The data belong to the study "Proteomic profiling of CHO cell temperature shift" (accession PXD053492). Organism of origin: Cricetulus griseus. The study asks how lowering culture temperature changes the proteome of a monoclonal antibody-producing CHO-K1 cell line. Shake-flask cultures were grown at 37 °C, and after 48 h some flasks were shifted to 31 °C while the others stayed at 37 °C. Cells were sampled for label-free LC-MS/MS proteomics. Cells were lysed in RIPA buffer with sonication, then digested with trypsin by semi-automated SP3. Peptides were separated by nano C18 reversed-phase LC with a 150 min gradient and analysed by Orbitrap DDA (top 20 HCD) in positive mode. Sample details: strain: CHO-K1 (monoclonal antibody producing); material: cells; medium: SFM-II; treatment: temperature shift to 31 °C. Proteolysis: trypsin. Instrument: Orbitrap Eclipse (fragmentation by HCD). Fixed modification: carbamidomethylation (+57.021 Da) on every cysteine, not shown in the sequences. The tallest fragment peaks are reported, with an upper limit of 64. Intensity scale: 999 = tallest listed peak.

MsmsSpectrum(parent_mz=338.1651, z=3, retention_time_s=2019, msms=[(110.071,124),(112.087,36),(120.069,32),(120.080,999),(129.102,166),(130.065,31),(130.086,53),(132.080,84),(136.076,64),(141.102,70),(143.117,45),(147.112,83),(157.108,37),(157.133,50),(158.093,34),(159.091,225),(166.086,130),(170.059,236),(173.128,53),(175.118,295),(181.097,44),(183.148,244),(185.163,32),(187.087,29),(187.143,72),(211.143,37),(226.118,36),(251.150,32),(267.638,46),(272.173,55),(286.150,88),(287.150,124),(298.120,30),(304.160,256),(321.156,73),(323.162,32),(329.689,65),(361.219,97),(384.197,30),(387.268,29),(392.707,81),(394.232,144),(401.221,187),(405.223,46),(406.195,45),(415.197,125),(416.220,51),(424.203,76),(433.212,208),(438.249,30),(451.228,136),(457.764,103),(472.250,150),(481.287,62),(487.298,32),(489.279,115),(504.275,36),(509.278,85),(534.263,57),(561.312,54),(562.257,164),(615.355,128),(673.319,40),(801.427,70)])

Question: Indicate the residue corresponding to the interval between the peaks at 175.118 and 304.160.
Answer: The two peaks differ by 129.042; this matches glutamate (E), residue mass 129.043.

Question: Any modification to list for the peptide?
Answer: No, nothing to report.

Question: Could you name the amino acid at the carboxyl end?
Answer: Arginine, symbol R.

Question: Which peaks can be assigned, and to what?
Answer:
| m/z | ion |
|---|---|
| 175.118 | y1 |
| 304.160 | y2 |
| 451.228 | y3 |
| 226.118 | y3(2+) |
| 562.257 | b4 |
| 157.108 | y1-H2O |
| 158.093 | y1-NH3 |
| 286.150 | y2-H2O |
| 424.203 | y6-H2O(2+) |
| 287.150 | b2-NH3 |
| 405.223 | a3 |
| 534.263 | a4 |
| 112.087 | immonium R-NH3 |
| 120.080 | immonium F |

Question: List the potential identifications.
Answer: FREEFER - fairly confident, 95%

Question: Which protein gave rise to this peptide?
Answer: Phytanoyl-CoA dioxygenase, peroxisomal (Phyh, G3GVQ7), residues 81 to 87.